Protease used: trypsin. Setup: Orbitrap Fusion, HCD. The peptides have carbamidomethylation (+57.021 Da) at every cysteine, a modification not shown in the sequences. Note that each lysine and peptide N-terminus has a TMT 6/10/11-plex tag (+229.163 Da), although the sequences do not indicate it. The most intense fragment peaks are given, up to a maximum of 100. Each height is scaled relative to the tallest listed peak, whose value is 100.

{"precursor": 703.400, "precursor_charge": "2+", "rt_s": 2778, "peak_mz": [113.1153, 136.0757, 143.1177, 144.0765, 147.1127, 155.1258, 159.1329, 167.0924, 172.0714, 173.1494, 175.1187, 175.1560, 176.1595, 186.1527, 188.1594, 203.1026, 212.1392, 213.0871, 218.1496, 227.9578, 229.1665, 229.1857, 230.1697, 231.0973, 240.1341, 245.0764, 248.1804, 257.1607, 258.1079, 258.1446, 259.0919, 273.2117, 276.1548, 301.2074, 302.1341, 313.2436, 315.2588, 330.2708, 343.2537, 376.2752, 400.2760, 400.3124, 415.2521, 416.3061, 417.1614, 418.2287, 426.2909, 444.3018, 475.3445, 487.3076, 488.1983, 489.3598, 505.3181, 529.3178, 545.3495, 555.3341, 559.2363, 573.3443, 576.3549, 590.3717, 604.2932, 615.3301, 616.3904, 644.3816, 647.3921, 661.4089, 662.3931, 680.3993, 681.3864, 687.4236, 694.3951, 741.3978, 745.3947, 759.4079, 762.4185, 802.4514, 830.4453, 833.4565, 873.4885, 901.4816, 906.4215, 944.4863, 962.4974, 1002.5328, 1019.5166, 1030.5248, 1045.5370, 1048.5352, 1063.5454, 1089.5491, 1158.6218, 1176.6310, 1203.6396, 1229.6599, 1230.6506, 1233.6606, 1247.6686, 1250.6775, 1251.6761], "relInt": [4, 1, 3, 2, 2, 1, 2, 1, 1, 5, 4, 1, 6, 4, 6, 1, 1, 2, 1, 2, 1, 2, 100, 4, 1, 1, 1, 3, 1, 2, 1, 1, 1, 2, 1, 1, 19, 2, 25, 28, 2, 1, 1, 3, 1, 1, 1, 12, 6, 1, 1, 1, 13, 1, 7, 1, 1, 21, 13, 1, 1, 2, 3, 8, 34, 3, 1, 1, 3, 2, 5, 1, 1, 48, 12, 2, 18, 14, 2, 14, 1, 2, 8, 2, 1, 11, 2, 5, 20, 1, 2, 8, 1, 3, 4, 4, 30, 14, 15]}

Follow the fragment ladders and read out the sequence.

Precursor (2+) at m/z 703.400: neutral mass 1404.785 Da.

From the C-terminus, the y series, with water plus one proton (19.018) as its origin:
y1 376.2752: +357.2574 = K(+229.16)
y2 505.3181: +129.0429 = E
y3 576.3549: +71.0368 = A
y4 647.3921: +71.0372 = A
y5 762.4185: +115.0264 = D
y6 833.4565: +71.0380 = A
y7 962.4974: +129.0409 = E
y8 1063.5454: +101.0480 = T
Going from the last y ion to the whole peptide (MH+): 342.25 = L/I with the terminal +229.16

The b ladder begins at 1.007 (a proton) and is read from the N-terminus:
b1 343.2537: +342.2464 = L/I with the terminal +229.16
b2 444.3018: +101.0481 = T
b3 573.3443: +129.0425 = E
b4 644.3816: +71.0373 = A
b5 759.4079: +115.0263 = D
b6 830.4453: +71.0374 = A
b7 901.4816: +71.0363 = A
b8 1030.5248: +129.0432 = E
What is left from the last b ion to MH+ less water: 357.26 = K(+229.16)

LTEADAAEK matches; calculated mass 1404.787 Da. Note that the steps do not separate L from I.

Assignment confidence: confident, 99%
Interpreted peaks:
- 376.28: y1
- 505.32: y2
- 576.35: y3
- 647.39: y4
- 762.42: y5
- 833.46: y6
- 962.50: y7
- 1063.55: y8
- 343.25: b1
- 444.30: b2
- 573.34: b3
- 644.38: b4
- 759.41: b5
- 830.45: b6
- 901.48: b7
- 1030.52: b8
- 487.31: y2-H2O
- 745.39: y5-NH3
- 944.49: y7-H2O
- 1045.54: y8-H2O
- 426.29: b2-H2O
- 555.33: b3-H2O
- 741.40: b5-H2O
- 315.26: a1
- 416.31: a2
- 545.35: a3
- 616.39: a4
- 802.45: a6
- 873.49: a7
- 1002.53: a8
- 694.40: parent-H2O 2+
- 203.10: internal-TE-CO
- 213.09: internal-TE-H2O
- 231.10: internal-TE
- 258.11: internal-ADA
- 302.13: internal-TEA
- 417.16: internal-TEAD
- 230.17: whole tag